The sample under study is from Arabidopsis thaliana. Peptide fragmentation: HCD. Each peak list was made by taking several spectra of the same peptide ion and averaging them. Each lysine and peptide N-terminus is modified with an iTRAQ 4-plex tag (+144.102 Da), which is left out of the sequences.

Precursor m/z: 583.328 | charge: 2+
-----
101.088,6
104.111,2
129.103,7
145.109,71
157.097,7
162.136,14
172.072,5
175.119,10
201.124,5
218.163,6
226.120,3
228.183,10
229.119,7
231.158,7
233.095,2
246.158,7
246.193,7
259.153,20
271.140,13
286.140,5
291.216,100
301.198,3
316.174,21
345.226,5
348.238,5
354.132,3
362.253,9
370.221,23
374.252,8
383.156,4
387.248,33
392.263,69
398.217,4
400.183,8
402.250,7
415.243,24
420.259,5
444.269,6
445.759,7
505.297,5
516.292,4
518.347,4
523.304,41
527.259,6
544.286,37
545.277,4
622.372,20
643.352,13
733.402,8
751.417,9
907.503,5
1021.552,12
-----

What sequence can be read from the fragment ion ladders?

The neutral mass is 1164.641 Da for the 2+ precursor at m/z 583.328.

y-ion ladder, read starting at the C-terminus, from H2O plus a proton (19.018):
y1 291.216: +272.198 = K(+144.10)
y2 392.263: +101.047 = T
y3 523.304: +131.041 = M
y4 622.372: +99.068 = V
y5 751.417: +129.045 = E
y? 907.503: +156.086 = a gap consistent with R, or G + V
Gap from the last y ion to MH+: 258.15 = N with the terminal +144.10

b ions: N-terminus first, starting mass one proton (1.007):
b1 259.153: +258.146 = N with the terminal +144.10
b2 316.174: +57.021 = G
b3 415.243: +99.069 = V
b4 544.286: +129.043 = E
b5 643.352: +99.066 = V
End of the b ladder to MH+ - H2O: 504.29 = a gap (residues unknown)

Matched peptide: NGVEVMTK. Calculated mass: 1164.642 Da.

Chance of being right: 99%
Explained peaks:
291.22,y1
145.11,tag ion
392.26,y2
523.30,y3
544.29,b4
387.25,a3
415.24,b3
316.17,b2
622.37,y4
259.15,b1
643.35,b5
751.42,y5
374.25,y2-H2O
733.40,y5-H2O
229.12,int VE
129.10,int GV-CO
157.10,int GV
231.16,a1
527.26,b4-NH3
907.50,y7
201.12,int VE-CO
286.14,int GVE
505.30,y3-H2O
398.22,b3-NH3
516.29,a4
233.10,int MT